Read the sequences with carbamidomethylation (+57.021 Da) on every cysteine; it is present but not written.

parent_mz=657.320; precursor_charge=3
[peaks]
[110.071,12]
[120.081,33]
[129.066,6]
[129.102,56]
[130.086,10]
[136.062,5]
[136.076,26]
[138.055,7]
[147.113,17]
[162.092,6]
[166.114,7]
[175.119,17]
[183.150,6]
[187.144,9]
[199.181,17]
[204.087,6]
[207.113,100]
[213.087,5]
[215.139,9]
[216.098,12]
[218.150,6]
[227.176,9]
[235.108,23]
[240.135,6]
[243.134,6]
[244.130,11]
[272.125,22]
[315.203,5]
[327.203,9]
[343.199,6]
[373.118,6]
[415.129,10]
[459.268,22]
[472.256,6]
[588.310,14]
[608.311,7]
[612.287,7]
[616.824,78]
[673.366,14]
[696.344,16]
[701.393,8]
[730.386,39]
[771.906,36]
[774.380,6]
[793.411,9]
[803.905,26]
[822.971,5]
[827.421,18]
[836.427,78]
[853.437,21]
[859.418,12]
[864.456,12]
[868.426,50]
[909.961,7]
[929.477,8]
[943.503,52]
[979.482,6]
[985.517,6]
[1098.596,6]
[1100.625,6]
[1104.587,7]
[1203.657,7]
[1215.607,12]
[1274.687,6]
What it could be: {"SFEM[Oxidation]NIPRDYLEGLNR": "high"}
Modified residues: oxidation on M4
Bond coverage: 11 of 15
Residues the ladder does not order: S1-F2, P7-R8, G13-N15
Explained peaks:
| m/z | ion |
|---|---|
| 120.081 | imm(F) |
| 136.076 | imm(Y) |
| 175.119 | y1 |
| 207.113 | a2 |
| 215.139 | int(LE-CO) |
| 235.108 | b2 |
| 243.134 | int(LE) |
| 459.268 | y4 |
| 588.310 | y5 |
| 608.311 | y10-NH3^2 |
| 616.824 | y10^2 |
| 673.366 | y11^2 |
| 701.393 | y6 |
| 730.386 | y12^2 |
| 771.906 | y13-CH4SO^2 |
| 774.380 | int(PRDYLE) |
| 803.905 | y13^2 |
| 836.427 | y14-CH4SO^2 |
| 859.418 | y14-H2O^2 |
| 864.456 | y7 |
| 868.426 | y14^2 |
| 979.482 | y8 |
| 1215.607 | y10-NH3 |

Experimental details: The sample originates from Borreliella burgdorferi. The sample: run type: fraction series; strain: B31-5A4; extract: total proteome, high pH reversed-phase fractionation; fraction: fraction 5.